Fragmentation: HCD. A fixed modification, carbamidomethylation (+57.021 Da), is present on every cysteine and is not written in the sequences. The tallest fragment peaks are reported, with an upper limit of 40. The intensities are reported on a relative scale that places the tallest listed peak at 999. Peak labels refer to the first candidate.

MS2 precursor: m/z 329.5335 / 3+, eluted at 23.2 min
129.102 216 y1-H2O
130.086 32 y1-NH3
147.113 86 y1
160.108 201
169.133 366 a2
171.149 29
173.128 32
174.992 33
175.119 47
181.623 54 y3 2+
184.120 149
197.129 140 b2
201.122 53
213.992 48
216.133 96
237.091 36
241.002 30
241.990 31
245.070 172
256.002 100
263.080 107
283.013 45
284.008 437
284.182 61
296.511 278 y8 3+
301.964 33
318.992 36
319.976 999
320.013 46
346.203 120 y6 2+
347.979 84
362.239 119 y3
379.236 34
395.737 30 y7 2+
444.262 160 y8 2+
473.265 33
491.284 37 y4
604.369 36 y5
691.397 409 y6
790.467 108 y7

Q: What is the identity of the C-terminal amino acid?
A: The residue is lysine (K).

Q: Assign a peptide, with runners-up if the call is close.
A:
  VPVSLESKK (high)